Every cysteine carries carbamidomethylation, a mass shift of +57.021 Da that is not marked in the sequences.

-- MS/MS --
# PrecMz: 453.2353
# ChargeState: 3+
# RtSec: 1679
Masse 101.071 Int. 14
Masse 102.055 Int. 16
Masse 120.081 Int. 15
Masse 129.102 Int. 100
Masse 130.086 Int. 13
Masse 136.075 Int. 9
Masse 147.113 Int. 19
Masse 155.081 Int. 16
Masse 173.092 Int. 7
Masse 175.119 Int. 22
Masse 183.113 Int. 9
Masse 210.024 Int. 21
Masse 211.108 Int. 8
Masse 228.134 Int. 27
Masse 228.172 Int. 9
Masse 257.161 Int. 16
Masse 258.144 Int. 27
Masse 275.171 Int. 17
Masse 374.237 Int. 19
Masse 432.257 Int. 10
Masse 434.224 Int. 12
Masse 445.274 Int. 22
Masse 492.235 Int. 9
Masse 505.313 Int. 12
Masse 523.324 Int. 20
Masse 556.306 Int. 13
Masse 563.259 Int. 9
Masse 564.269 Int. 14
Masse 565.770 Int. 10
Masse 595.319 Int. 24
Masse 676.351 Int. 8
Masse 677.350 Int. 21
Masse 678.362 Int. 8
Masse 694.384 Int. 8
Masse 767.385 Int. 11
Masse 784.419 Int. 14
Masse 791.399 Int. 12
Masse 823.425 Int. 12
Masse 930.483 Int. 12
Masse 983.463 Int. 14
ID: KVFCEVYKER
How sure: 99%
Next best: nothing close
Monoisotopic mass: 1356.6860 Da; Precursor error: -1.4 ppm; Share of listed intensity explained: 24%; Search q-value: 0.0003; Residues the ladder does not order: K1-V2, K8-E9
Ion assignments:
  102.055 imm E
  120.081 imm F
  136.075 imm Y
  175.119 y1
  228.172 b2
  432.257 y3
  492.235 y7²⁺
  565.770 y8²⁺
  595.319 y4
  694.384 y5
  823.425 y6
  983.463 y7

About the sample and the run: The study's record names Mus musculus and Rattus norvegicus. Enzymatic digestion was performed using trypsin.